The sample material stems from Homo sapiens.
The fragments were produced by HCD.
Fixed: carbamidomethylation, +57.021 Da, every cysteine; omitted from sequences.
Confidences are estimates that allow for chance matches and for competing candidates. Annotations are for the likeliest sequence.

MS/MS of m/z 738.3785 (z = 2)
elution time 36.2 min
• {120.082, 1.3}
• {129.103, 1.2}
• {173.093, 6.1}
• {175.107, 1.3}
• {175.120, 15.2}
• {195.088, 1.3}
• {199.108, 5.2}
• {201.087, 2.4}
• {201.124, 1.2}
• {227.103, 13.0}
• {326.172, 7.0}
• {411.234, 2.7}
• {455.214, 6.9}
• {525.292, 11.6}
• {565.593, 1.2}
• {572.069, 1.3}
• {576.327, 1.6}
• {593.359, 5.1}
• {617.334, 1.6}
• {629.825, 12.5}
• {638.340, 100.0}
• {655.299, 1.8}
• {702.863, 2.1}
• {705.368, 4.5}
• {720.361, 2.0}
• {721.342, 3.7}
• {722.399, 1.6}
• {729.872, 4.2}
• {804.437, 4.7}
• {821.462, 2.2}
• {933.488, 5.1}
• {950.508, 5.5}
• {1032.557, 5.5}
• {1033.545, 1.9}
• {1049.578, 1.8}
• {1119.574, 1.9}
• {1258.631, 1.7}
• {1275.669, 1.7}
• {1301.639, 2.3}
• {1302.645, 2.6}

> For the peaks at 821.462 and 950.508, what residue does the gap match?
Difference 129.046, in line with glutamate (E) (residue mass 129.043).

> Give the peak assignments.
175.120 (y(1)), 593.359 (y(4)), 722.399 (y(5)), 821.462 (y(6)), 411.234 (y(6)(2+)), 950.508 (y(7)), 1049.578 (y(8)), 525.292 (y(8)(2+)), 1275.669 (y(10)), 638.340 (y(10)(2+)), 702.863 (y(11)(2+)), 201.087 (b(2)), 655.299 (b(6)), 1301.639 (b(11)), 576.327 (y(4)-NH3), 705.368 (y(5)-NH3), 804.437 (y(6)-NH3), 933.488 (y(7)-NH3), 1032.557 (y(8)-NH3), 1258.631 (y(10)-NH3), 629.825 (y(10)-NH3(2+)), 173.093 (a(2)), 729.872 (p-NH3(2+)), 199.108 (EP-CO internal), 227.103 (EP internal), 326.172 (PEV internal), 455.214 (EPEV internal), 1302.645 (b(11)+i)

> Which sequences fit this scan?
AEPEVEVEVYRR
Assignment confidence: confident